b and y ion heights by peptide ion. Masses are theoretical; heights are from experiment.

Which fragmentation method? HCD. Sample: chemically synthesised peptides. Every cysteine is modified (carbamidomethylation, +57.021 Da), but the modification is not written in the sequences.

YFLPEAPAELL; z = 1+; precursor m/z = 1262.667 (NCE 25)
311.139 / 6 b2
424.223 / 4 b3
521.276 / 2 b4
542.318 / 81 y5
613.356 / 22 y6
650.318 / 2 b5
721.356 / 50 b6
818.408 / 5 b7
839.451 / 100 y8
889.445 / 8 b8
952.535 / 22 y9
1018.488 / 21 b9
1131.572 / 21 b10

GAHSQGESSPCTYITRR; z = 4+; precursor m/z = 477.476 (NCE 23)
129.066 / 1 b2
175.119 / 1 y1
241.111 / 1 b5 2+
266.125 / 1 b3
269.622 / 1 b6 2+
334.143 / 8 b7 2+
353.157 / 1 b4
356.187 / 35 y8 3+
377.659 / 4 b8 2+
385.198 / 6 y9 3+
405.235 / 2 y6 2+
414.208 / 1 y10 3+
421.175 / 2 b9 2+
481.215 / 5 b5
485.250 / 7 y7 2+
533.777 / 100 y8 2+
538.237 / 7 b6
577.293 / 20 y9 2+
620.809 / 64 y10 2+
667.279 / 9 b7
685.330 / 3 y11 2+
713.841 / 5 y12 2+
754.311 / 5 b8
841.344 / 3 b9

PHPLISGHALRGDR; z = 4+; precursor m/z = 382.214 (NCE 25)
175.119 / 29 y1
235.119 / 68 b2
275.488 / 7 y7 3+
308.680 / 2 y5 2+
323.506 / 8 y9 3+
332.172 / 2 b3
344.198 / 8 y6 2+
347.167 / 2 y3
361.200 / 1 y10 3+
412.728 / 8 y7 2+
431.246 / 56 y12 3+
441.239 / 26 y8 2+
445.256 / 21 b4
476.932 / 9 y13 3+
484.755 / 94 y9 2+
541.297 / 100 y10 2+
558.340 / 2 b5
597.839 / 51 y11 2+
646.365 / 9 y12 2+
687.390 / 1 y6

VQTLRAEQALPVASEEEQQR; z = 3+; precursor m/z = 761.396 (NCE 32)
175.119 / 7 y1
228.134 / 14 b2
303.178 / 4 y2
329.182 / 2 b3
399.727 / 3 b7 2+
431.236 / 9 y3
442.266 / 1 b4
453.202 / 1 y7 2+
463.756 / 22 b8 2+
488.720 / 1 y8 2+
499.275 / 29 b9 2+
555.817 / 5 b10 2+
560.279 / 11 y4
586.781 / 42 y10 2+
598.367 / 3 b5
604.343 / 3 b11 2+
643.323 / 2 y11 2+
669.404 / 3 b6
689.321 / 18 y5
798.447 / 8 b7
818.364 / 12 y6
905.396 / 39 y7
926.505 / 7 b8
976.433 / 54 y8
997.543 / 48 b9
1028.027 / 4 y18 2+
1075.501 / 13 y9
1110.627 / 64 b10
1172.554 / 100 y10
1306.748 / 2 b12
1377.785 / 1 b13

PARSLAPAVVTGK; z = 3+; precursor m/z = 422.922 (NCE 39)
147.113 / 33 y1
163.103 / 2 b3 2+
169.097 / 54 b2
204.134 / 58 y2
206.619 / 13 b4 2+
263.161 / 11 b5 2+
298.679 / 12 b6 2+
305.182 / 100 y3
325.198 / 16 b3
336.208 / 19 y7 2+
347.206 / 15 b7 2+
382.724 / 4 b8 2+
404.250 / 44 y4
412.230 / 25 b4
428.269 / 5 y9 2+
503.319 / 25 y5
525.314 / 53 b5
574.356 / 36 y6
596.352 / 90 b6
671.409 / 14 y7
693.404 / 2 b7
764.441 / 21 b8
863.510 / 4 b9